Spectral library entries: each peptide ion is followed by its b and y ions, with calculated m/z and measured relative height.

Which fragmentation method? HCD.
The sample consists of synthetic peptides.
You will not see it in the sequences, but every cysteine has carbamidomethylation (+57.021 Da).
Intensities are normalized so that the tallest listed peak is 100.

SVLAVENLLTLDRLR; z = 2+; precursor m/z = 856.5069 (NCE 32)
1. 1424.81, 8 [b_13]
2. 1412.82, 3 [y_12]
3. 1341.78, 3 [y_11]
4. 1268.71, 6 [b_12]
5. 1242.72, 16 [y_10]
6. 1113.67, 9 [y_9]
7. 999.63, 7 [y_8]
8. 939.55, 6 [b_9]
9. 886.55, 16 [y_7]
10. 826.47, 21 [b_8]
11. 812.99, 3 [y_14++]
12. 773.46, 12 [y_6]
13. 763.46, 42 [y_13++]
14. 713.38, 11 [b_7]
15. 706.91, 19 [y_12++]
16. 672.42, 6 [y_5]
17. 671.40, 18 [y_11++]
18. 621.86, 6 [y_10++]
19. 599.34, 10 [b_6]
20. 559.33, 6 [y_4]
21. 557.34, 48 [y_9++]
22. 500.32, 3 [y_8++]
23. 470.30, 17 [b_5]
24. 444.30, 100 [y_3]
25. 371.23, 70 [b_4]
26. 300.19, 57 [b_3]
27. 288.20, 19 [y_2]
28. 187.11, 36 [b_2]
29. 175.12, 43 [y_1]

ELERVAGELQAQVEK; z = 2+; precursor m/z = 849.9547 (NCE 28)
1. 1423.75, 59 [b_13]
2. 1324.69, 100 [b_12]
3. 1196.63, 79 [b_11]
4. 1171.63, 7 [y_11]
5. 1125.59, 72 [b_10]
6. 1072.56, 28 [y_10]
7. 1001.53, 28 [y_9]
8. 997.53, 66 [b_9]
9. 884.45, 83 [b_8]
10. 815.46, 34 [y_7]
11. 785.43, 52 [y_14++]
12. 776.90, 10 [b_14++]
13. 755.40, 10 [b_7]
14. 728.89, 7 [y_13++]
15. 712.38, 52 [b_13++]
16. 702.38, 10 [y_6]
17. 698.38, 48 [b_6]
18. 664.37, 28 [y_12++]
19. 662.85, 45 [b_12++]
20. 627.35, 10 [b_5]
21. 598.82, 59 [b_11++]
22. 574.32, 55 [y_5]
23. 563.30, 55 [b_10++]
24. 528.28, 28 [b_4]
25. 503.28, 38 [y_4]
26. 499.27, 17 [b_9++]
27. 375.22, 83 [y_3]
28. 276.16, 86 [y_2]
29. 147.11, 69 [y_1]

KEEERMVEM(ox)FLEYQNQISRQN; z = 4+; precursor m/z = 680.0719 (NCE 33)
1. 1031.48, 7 [b_8]
2. 929.92, 6 [b_14++]
3. 902.44, 5 [b_7]
4. 865.89, 11 [b_13++]
5. 859.44, 30 [y_7]
6. 784.36, 68 [b_12++]
7. 770.38, 4 [y_12++]
8. 745.40, 19 [y_6]
9. 719.84, 40 [b_11++]
10. 672.33, 3 [b_5]
11. 663.30, 48 [b_10++]
12. 640.30, 3 [y_10++]
13. 617.34, 63 [y_5]
14. 589.76, 42 [b_9++]
15. 516.23, 9 [b_4]
16. 504.25, 100 [y_4]
17. 417.22, 9 [y_3]
18. 393.51, 3 [b_9+++]
19. 261.12, 6 [y_2]
20. 133.06, 20 [y_1]

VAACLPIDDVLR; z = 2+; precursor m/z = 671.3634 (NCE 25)
1. 1242.65, 1 [y_11]
2. 1171.61, 7 [y_10]
3. 1100.58, 9 [y_9]
4. 940.55, 17 [y_8]
5. 827.46, 100 [y_7]
6. 730.41, 2 [y_6]
7. 621.83, 2 [y_11++]
8. 617.33, 2 [y_5]
9. 586.31, 7 [y_10++]
10. 550.79, 4 [y_9++]
11. 515.26, 16 [b_5]
12. 502.30, 2 [y_4]
13. 470.78, 2 [y_8++]
14. 414.23, 3 [y_7++]
15. 402.18, 8 [b_4]
16. 242.15, 5 [b_3]
17. 175.12, 1 [y_1]
18. 171.11, 9 [b_2]

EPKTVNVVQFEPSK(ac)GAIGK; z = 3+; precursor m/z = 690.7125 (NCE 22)
1. 1271.66, 6 [b_11]
2. 1203.64, 21 [y_11]
3. 1075.58, 30 [y_10]
4. 995.55, 8 [b_9]
5. 934.00, 7 [b_17++]
6. 928.51, 24 [y_9]
7. 877.46, 3 [b_16++]
8. 867.49, 13 [b_8]
9. 813.43, 6 [b_14++]
10. 799.47, 100 [y_8]
11. 768.43, 15 [b_7]
12. 669.36, 2 [b_6]
13. 651.86, 2 [y_12++]
14. 636.34, 29 [b_11++]
15. 602.32, 15 [y_11++]
16. 571.81, 13 [b_10++]
17. 538.29, 9 [y_10++]
18. 498.28, 16 [b_9++]
19. 464.76, 3 [y_9++]
20. 445.28, 3 [y_5]
21. 434.25, 7 [b_8++]
22. 400.24, 39 [y_8++]
23. 384.72, 11 [b_7++]
24. 317.22, 2 [y_3]
25. 204.13, 9 [y_2]
26. 147.11, 2 [y_1]

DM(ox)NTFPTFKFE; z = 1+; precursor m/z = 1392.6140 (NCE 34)
1. 1277.59, 1 [y_10]
2. 1245.56, 2 [b_10]
3. 1130.55, 3 [y_9]
4. 1016.51, 3 [y_8]
5. 970.40, 1 [b_8]
6. 915.46, 12 [y_7]
7. 823.33, 2 [b_7]
8. 768.39, 100 [y_6]
9. 671.34, 4 [y_5]
10. 625.23, 7 [b_5]
11. 570.29, 20 [y_4]
12. 478.16, 32 [b_4]
13. 423.22, 34 [y_3]
14. 377.11, 10 [b_3]
15. 295.13, 5 [y_2]
16. 263.07, 20 [b_2]

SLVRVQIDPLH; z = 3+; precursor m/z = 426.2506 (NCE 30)
1. 911.53, 3 [b_8]
2. 683.42, 9 [b_6]
3. 595.36, 7 [y_10++]
4. 594.32, 6 [y_5]
5. 555.36, 4 [b_5]
6. 538.81, 67 [y_9++]
7. 489.28, 9 [y_8++]
8. 481.24, 7 [y_4]
9. 456.29, 5 [b_4]
10. 366.21, 40 [y_3]
11. 269.16, 8 [y_2]
12. 201.12, 18 [b_2]
13. 156.08, 100 [y_1]

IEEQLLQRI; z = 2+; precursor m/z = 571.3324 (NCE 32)
1. 1028.57, 44 [y_8]
2. 1010.56, 9 [b_8]
3. 899.53, 100 [y_7]
4. 854.46, 2 [b_7]
5. 770.49, 42 [y_6]
6. 642.43, 54 [y_5]
7. 613.32, 5 [b_5]
8. 529.35, 70 [y_4]
9. 514.79, 28 [y_8++]
10. 505.79, 4 [b_8++]
11. 500.24, 10 [b_4]
12. 416.26, 44 [y_3]
13. 372.18, 10 [b_3]
14. 288.20, 21 [y_2]
15. 243.13, 60 [b_2]
16. 132.10, 4 [y_1]

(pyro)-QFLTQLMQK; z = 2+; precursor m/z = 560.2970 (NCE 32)
1. 861.49, 12 [y_7]
2. 748.40, 100 [y_6]
3. 714.38, 17 [b_6]
4. 647.35, 52 [y_5]
5. 601.30, 12 [b_5]
6. 519.30, 74 [y_4]
7. 473.24, 47 [b_4]
8. 431.25, 3 [y_7++]
9. 406.21, 53 [y_3]
10. 374.70, 9 [y_6++]
11. 372.19, 29 [b_3]
12. 275.17, 36 [y_2]
13. 259.11, 7 [b_2]
14. 147.11, 38 [y_1]